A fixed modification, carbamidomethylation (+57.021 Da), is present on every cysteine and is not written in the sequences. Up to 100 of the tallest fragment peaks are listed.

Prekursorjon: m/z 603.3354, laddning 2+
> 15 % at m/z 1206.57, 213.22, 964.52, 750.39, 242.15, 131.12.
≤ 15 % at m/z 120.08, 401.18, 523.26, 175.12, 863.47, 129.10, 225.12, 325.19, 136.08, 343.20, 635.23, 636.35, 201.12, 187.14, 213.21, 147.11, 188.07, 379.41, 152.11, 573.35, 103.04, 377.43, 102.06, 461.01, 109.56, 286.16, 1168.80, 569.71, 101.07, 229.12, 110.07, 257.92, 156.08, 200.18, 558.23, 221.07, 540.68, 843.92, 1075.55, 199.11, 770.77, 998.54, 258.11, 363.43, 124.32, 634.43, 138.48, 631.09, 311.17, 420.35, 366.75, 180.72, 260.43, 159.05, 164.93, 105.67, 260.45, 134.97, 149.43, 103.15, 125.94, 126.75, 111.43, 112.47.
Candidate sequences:
1) LQTINLSFNR | 99%
Chemical formula: C53H88N16O16; Theoretical neutral mass: 1204.6564 Da; Error: -0.1 ppm; Bond coverage: 6 of 9; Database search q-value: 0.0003; Protein: Leucine-rich repeat-containing protein 40 (LRRC40, Q9H9A6); Residues: 497-506; Species: Homo sapiens; Residues the ladder does not order: L1-Q2, S7-N9
Annotation: 175.12: y1; 523.26: y4; 636.35: y5; 750.39: y6; 863.47: y7; 964.52: y8; 242.15: b2; 343.20: b3; 1075.55: y9-NH3; 225.12: b2-NH3; 325.19: b3-H2O; 101.07: imm. Q; 120.08: imm. F

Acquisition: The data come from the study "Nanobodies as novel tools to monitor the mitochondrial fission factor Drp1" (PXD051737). Organism of origin: Homo sapiens. Experimental condition: strain: HEK293; material: cell lysate pull-down (bound fraction); extract: nanotrap immunoprecipitation. The peptides come from proteins digested with trypsin. Note that the instrument was Q Exactive HF. Where isotope peaks gave a fragment's charge, it was converted to its singly charged m/z.